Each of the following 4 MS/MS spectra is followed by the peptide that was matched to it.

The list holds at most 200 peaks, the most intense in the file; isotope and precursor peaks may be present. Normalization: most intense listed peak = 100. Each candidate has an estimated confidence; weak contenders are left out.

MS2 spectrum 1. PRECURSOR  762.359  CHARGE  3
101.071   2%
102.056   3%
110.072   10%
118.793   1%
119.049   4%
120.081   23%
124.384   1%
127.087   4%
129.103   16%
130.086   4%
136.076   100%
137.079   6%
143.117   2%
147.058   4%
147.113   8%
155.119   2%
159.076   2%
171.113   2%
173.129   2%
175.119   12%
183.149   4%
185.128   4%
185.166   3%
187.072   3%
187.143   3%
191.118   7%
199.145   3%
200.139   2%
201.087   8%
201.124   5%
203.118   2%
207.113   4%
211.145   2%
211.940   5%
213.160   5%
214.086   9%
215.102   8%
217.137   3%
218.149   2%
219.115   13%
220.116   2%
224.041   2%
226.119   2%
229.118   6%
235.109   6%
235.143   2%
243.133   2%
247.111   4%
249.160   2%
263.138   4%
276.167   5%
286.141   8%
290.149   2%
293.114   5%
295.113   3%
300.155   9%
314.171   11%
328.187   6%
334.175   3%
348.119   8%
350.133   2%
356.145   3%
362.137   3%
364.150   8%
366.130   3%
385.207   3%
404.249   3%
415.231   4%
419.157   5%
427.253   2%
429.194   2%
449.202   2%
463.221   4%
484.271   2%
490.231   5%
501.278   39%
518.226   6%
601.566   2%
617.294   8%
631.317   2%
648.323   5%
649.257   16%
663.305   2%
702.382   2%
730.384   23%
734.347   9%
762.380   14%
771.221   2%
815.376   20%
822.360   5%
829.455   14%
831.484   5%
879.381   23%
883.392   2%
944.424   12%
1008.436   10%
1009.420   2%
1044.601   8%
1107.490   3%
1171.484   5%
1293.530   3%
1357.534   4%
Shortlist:
- M[+15.9949]VDGVVLVVDAYEGC[+71.0371]M[+15.9949]PQTR | 90%
Protein: Large ribosomal subunit assembly factor BipA (bipA, O07631); Taxon: Bacillus subtilis
Marked peaks:
- y1, 175.119
- y2, 276.167
- y4, 501.278
- y5, 648.323
- y6, 822.360
- y7, 879.381
- y8, 1008.436
- y9, 1171.484
- y11, 1357.534
- b2, 247.111
- b3, 362.137
- b4, 419.157
- b5, 518.226
- b6, 617.294
- b7, 730.384
- b8, 829.455
- y8-CH4SO, 944.424
- y9-CH4SO, 1107.490
- a2, 219.115
- a5, 490.231
- a7, 702.382
- int. DA-CO, 159.076
- int. VL-CO, 185.166
- int. DA, 187.072
- int. VV, 199.145
- int. AY-CO, 207.113
- int. VL, 213.160
- int. VD, 215.102
- int. PQ, 226.119
- int. AY, 235.109
- int. VDA, 286.141
- int. YE, 293.114
- int. VVD, 314.171
- int. DAY, 350.133
- int. AYE, 364.150
- int. VVDA, 385.207
- int. LVVD, 427.253
- int. VDAY, 449.202
- imm(Q), 101.071
- imm(E), 102.056
- imm(Y), 136.076
- imm(Y) M+1, 137.079
- a2 M+1, 220.116

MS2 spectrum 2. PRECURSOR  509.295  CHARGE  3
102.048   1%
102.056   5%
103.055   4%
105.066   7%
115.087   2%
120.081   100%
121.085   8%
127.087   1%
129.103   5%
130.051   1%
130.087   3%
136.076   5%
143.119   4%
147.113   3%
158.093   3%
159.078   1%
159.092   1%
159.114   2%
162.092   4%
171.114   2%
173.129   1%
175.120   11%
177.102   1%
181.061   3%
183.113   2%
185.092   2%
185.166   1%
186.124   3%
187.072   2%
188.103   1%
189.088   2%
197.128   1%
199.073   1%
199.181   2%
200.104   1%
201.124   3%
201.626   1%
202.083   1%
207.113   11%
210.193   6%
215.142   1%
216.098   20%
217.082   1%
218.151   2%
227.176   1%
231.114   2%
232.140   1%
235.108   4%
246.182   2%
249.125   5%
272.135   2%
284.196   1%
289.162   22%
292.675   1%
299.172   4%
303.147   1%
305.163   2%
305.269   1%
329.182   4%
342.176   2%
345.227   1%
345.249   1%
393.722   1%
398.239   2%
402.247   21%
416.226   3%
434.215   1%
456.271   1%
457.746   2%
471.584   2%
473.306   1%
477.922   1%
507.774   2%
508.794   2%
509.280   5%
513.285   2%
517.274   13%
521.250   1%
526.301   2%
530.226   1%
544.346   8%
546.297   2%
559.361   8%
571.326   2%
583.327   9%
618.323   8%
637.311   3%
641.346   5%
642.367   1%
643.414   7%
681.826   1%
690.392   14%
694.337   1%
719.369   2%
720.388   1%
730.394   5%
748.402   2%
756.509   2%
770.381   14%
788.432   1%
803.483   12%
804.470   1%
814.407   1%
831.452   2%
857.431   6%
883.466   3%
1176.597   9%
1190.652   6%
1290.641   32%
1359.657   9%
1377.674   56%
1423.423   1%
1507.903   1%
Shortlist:
- RNLEAGEIVAQVVK | 90%
Calculated mass: 1524.8624 Da; Intensity explained: 13%; Protein: Probable dual-specificity RNA methyltransferase RlmN (rlmN, O34617); Taxon: Bacillus subtilis; Order taken from the database: R1-E4, A5-G6
Marked peaks:
- y1, 147.113
- y2, 246.182
- y3, 345.249
- y3++, 173.129
- y4, 473.306
- y5, 544.346
- y6, 643.414
- y7, 756.509
- b4, 513.285
- b6, 641.346
- b7, 770.381
- b8, 883.466
- b13++, 690.392
- y1-H2O, 129.103
- y1-NH3, 130.087
- imm(E), 102.056

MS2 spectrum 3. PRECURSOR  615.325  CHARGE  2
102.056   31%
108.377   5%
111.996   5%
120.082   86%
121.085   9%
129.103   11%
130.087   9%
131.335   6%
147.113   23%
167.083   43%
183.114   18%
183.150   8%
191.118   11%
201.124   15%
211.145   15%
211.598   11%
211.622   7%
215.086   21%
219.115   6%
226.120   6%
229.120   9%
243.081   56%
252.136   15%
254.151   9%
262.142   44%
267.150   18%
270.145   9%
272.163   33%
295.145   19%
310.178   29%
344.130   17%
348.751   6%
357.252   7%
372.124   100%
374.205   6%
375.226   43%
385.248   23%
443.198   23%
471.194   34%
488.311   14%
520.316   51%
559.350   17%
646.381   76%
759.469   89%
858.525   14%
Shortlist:
- (-17.03)-QMEVLSAIIDK | 99%
Calculated mass: 1228.6373 Da; Intensity explained: 65%; Protein: Polyisoprenyl-teichoic acid--peptidoglycan teichoic acid transferase TagT (tagT, Q7WY78); Taxon: Bacillus subtilis; Order taken from the database: Q1-M2
Marked peaks:
- y1, 147.113
- y2, 262.142
- y3, 375.226
- y4, 488.311
- y5, 559.350
- y6, 646.381
- y7, 759.469
- b2, 243.081
- b3, 372.124
- b4, 471.194
- y1-H2O, 129.103
- y1-NH3, 130.087
- a2, 215.086
- a3, 344.130
- a4, 443.198
- int. LS-H2O, 183.114
- int. LS, 201.124
- int. EV, 229.120
- int. LSA-H2O, 254.151
- int. LSA, 272.163
- int. LSAI, 385.248
- imm(E), 102.056

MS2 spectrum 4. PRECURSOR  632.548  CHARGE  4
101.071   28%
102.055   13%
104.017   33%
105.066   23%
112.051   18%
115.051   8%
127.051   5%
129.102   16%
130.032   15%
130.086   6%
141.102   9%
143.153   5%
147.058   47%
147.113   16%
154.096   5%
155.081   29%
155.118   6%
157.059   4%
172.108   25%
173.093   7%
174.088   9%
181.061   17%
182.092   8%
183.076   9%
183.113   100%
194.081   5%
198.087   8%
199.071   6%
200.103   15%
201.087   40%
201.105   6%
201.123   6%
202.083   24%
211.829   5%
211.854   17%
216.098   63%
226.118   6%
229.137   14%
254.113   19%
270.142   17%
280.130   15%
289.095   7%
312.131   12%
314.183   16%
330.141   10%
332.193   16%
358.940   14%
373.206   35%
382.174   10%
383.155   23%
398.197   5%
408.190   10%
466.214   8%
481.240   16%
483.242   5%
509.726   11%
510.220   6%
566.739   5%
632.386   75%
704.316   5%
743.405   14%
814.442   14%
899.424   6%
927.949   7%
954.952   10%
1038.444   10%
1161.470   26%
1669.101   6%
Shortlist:
- QAAEVC[+71.0371]GGGGGGRPDMAQAGGKQPEK | 90%
Protein: Alanine--tRNA ligase (alaS, O34526); Taxon: Bacillus subtilis
Marked peaks:
- y1, 147.113
- y3, 373.206
- y7, 743.405
- y8, 814.442
- y20++, 927.949
- b2, 200.103
- y1-H2O, 129.102
- y1-NH3, 130.086
- b2-H2O, 182.092
- b2-NH3, 183.076
- b3-NH3, 254.113
- b4-H2O, 382.174
- b4-NH3, 383.155
- b5-H2O, 481.240
- a1, 101.071
- a2, 172.108
- int. C[+71.0371]GG, 289.095
- int. GKQ, 314.183
- imm(E), 102.055

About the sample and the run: The origin of the sample is Bacillus subtilis subsp. subtilis str. 168. Proteolytic enzyme: trypsin. Tandem mass spectra were obtained on Q Exactive.